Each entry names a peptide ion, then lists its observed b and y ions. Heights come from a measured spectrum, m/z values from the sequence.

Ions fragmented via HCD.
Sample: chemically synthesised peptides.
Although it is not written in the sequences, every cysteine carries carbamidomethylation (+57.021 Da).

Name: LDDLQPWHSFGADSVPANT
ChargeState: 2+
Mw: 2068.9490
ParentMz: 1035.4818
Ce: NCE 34
msms:
  120.07: 23  # y(1)
  229.12: 42  # b(2)
  234.11: 362  # y(2)
  305.15: 51  # y(3)
  344.15: 269  # b(3)
  402.20: 999  # y(4)
  457.23: 71  # b(4)
  501.27: 31  # y(5)
  585.29: 87  # b(5)
  1005.48: 146  # b(8)
  1092.51: 99  # b(9)
  1239.58: 48  # b(10)
  1296.60: 46  # b(11)
  1367.64: 69  # b(12)
  1482.66: 81  # b(13)
  1569.70: 119  # b(14)
  1668.77: 90  # b(15)

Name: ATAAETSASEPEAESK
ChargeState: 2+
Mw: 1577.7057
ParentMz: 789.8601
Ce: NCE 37
msms:
  147.11: 36  # y(1)
  173.09: 191  # b(2)
  234.14: 187  # y(2)
  244.13: 290  # b(3)
  315.17: 152  # b(4)
  363.19: 94  # y(3)
  434.22: 257  # y(4)
  444.21: 50  # b(5)
  474.22: 11  # y(9)++
  545.26: 26  # b(6)
  563.27: 37  # y(5)
  568.26: 5  # y(11)++
  632.29: 9  # b(7)
  660.32: 999  # y(6)
  668.30: 7  # y(13)++
  703.33: 7  # b(8)
  754.34: 9  # y(15)++
  789.36: 75  # y(7)
  790.36: 18  # b(9)
  876.39: 207  # y(8)
  947.43: 138  # y(9)
  1016.45: 28  # b(11)
  1034.46: 165  # y(10)
  1135.51: 175  # y(11)
  1145.50: 3  # b(12)
  1264.55: 61  # y(12)
  1335.59: 31  # y(13)
  1406.63: 11  # y(14)

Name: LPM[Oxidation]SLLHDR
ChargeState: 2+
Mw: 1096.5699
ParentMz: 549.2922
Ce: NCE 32
msms:
  175.12: 105  # y(1)
  211.14: 42  # b(2)
  270.65: 2  # y(4)++
  290.15: 38  # y(2)
  327.19: 2  # y(5)++
  358.18: 8  # b(3)
  370.71: 12  # y(6)++
  427.20: 123  # y(3)
  444.22: 86  # y(7)++
  445.21: 31  # b(4)
  462.24: 2  # b(8)++
  492.75: 999  # y(8)++
  540.29: 165  # y(4)
  558.30: 19  # b(5)
  653.37: 60  # y(5)
  671.38: 6  # b(6)
  740.40: 233  # y(6)
  808.44: 4  # b(7)
  887.44: 104  # y(7)
  923.47: 6  # b(8)
  984.49: 28  # y(8)

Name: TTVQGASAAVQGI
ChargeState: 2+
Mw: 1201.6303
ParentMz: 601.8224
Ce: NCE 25
msms:
  132.10: 271  # y(1)
  189.12: 740  # y(2)
  203.10: 122  # b(2)
  302.17: 59  # b(3)
  317.18: 837  # y(3)
  416.25: 154  # y(4)
  430.23: 192  # b(4)
  487.29: 74  # y(5)
  558.29: 174  # b(6)
  716.36: 252  # b(8)
  787.39: 999  # b(9)
  886.46: 297  # b(10)
  901.47: 61  # y(10)
  1014.52: 95  # b(11)
  1071.54: 126  # b(12)

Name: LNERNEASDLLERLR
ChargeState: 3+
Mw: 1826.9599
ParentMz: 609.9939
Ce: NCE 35
msms:
  175.12: 204  # y(1)
  222.66: 164  # y(3)++
  228.13: 56  # b(2)
  287.18: 15  # y(4)++
  288.20: 49  # y(2)
  343.72: 43  # y(5)++
  357.18: 8  # b(3)
  378.69: 29  # b(6)++
  400.26: 999  # y(6)++
  414.20: 24  # b(7)++
  444.30: 18  # y(3)
  457.72: 5  # b(8)++
  457.77: 27  # y(7)++
  501.29: 35  # y(8)++
  513.28: 21  # b(4)
  515.23: 59  # b(9)++
  536.81: 147  # y(9)++
  571.78: 9  # b(10)++
  573.35: 41  # y(4)
  601.33: 52  # y(10)++
  627.32: 18  # b(5)
  628.32: 5  # b(11)++
  658.35: 119  # y(11)++
  686.43: 32  # y(5)
  756.36: 66  # b(6)
  770.89: 96  # b(13)++
  799.51: 15  # y(6)
  800.92: 5  # y(13)++
  827.43: 42  # b(14)++
  857.95: 6  # y(14)++
  1001.57: 6  # y(8)
  1029.46: 306  # b(9)
  1142.54: 34  # b(10)
  1384.67: 21  # b(12)

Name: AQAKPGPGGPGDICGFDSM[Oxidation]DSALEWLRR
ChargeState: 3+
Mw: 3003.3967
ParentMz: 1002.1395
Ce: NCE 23
msms:
  175.12: 116  # y(1)
  200.10: 495  # b(2)
  271.14: 789  # b(3)
  315.70: 72  # y(4)++
  399.24: 171  # b(4)
  496.29: 49  # b(5)
  515.79: 341  # y(8)++
  553.31: 71  # b(6)
  690.34: 236  # y(11)++
  986.46: 141  # y(16)++
  1030.58: 73  # y(8)
  1033.51: 185  # b(12)
  1226.55: 64  # y(22)++
  1303.59: 999  # y(24)++

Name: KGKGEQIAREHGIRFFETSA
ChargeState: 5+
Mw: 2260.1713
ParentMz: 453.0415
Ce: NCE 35
msms:
  177.09: 631  # y(2)
  186.12: 296  # b(2)
  250.65: 42  # b(5)++
  314.22: 110  # b(3)
  412.23: 58  # b(11)+++
  431.23: 68  # b(12)+++
  484.79: 26  # b(9)++
  500.28: 47  # b(5)
  520.96: 106  # b(14)+++
  549.31: 93  # b(10)++
  569.98: 121  # b(15)+++
  617.84: 44  # b(11)++
  619.01: 243  # b(16)+++
  628.34: 129  # b(6)
  646.35: 43  # b(12)++
  662.02: 999  # b(17)+++
  695.70: 132  # b(18)+++
  702.89: 25  # b(13)++
  970.50: 142  # y(8)
  992.53: 26  # b(17)++

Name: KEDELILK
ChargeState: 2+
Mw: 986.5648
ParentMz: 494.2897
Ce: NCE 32
msms:
  147.11: 999  # y(1)
  258.14: 98  # b(2)
  260.20: 820  # y(2)
  308.15: 7  # b(5)++
  364.69: 4  # b(6)++
  373.17: 117  # b(3)
  373.28: 180  # y(3)
  486.36: 120  # y(4)
  502.21: 117  # b(4)
  615.30: 525  # b(5)
  615.41: 159  # y(5)
  728.38: 664  # b(6)
  730.43: 515  # y(6)
  841.47: 234  # b(7)
  859.48: 813  # y(7)

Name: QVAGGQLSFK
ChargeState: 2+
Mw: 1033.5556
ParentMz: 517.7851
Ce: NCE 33
msms:
  147.11: 278  # y(1)
  228.13: 116  # b(2)
  294.18: 200  # y(2)
  299.17: 48  # b(3)
  340.19: 14  # y(6)++
  356.19: 22  # b(4)
  368.70: 11  # y(7)++
  381.21: 344  # y(3)
  404.22: 32  # y(8)++
  413.21: 33  # b(5)
  494.30: 215  # y(4)
  622.36: 59  # y(5)
  679.38: 232  # y(6)
  736.40: 696  # y(7)
  807.44: 999  # y(8)
  888.46: 15  # b(9)
  906.50: 72  # y(9)

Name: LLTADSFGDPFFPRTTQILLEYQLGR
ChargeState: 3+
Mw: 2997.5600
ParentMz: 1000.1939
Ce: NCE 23
msms:
  175.12: 41  # y(1)
  227.18: 344  # b(2)
  232.14: 33  # y(2)
  328.22: 171  # b(3)
  399.26: 43  # b(4)
  496.28: 44  # y(8)++
  514.29: 142  # b(5)
  601.32: 79  # b(6)
  636.35: 53  # y(5)
  748.39: 81  # b(7)
  765.39: 88  # y(6)
  782.89: 16  # b(14)++
  805.41: 38  # b(8)
  844.48: 511  # y(14)++
  878.47: 106  # y(7)
  883.94: 16  # b(16)++
  918.01: 136  # y(15)++
  920.44: 186  # b(9)
  947.97: 58  # b(17)++
  991.55: 177  # y(16)++
  991.56: 177  # y(8)
  1004.51: 75  # b(18)++
  1040.07: 999  # y(17)++
  1061.05: 27  # b(19)++
  1097.59: 180  # y(18)++
  1117.60: 24  # b(20)++
  1126.10: 539  # y(19)++
  1164.56: 33  # b(11)
  1199.63: 306  # y(20)++
  1243.15: 274  # y(21)++
  1300.66: 278  # y(22)++
  1311.63: 57  # b(12)
  1336.18: 180  # y(23)++
  1386.70: 333  # y(24)++